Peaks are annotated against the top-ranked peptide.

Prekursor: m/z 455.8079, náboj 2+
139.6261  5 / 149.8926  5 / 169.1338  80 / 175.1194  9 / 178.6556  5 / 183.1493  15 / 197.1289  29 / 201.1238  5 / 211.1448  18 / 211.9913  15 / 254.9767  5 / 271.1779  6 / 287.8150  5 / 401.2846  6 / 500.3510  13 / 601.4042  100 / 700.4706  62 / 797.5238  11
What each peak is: 175.1194 = y(1) +R, 401.2846 = y(3) +LL, 500.3510 = y(4) +V, 601.4042 = y(5) +T, 700.4706 = y(6) +V, 797.5238 = y(7) +P, 211.1448 = b(2) +LP, 271.1779 = y(2)-NH3, 183.1493 = a(2), 169.1338 = internal PV-CO, 197.1289 = internal PV, 201.1238 = internal VT
Candidates:
1) LPVTVLLR - 99%
Formula: C43H79N11O10
Calculated mass: 909.6011 Da
Intensity explained: 90%
Taxon: Bacillus subtilis
Order not shown by the fragments: none

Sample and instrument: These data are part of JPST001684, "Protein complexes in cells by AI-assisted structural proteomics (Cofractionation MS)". Organism(s): Bacillus subtilis subsp. subtilis str. 168. Sample conditions: strain: 168. Enzyme: trypsin. Instrument = Q Exactive.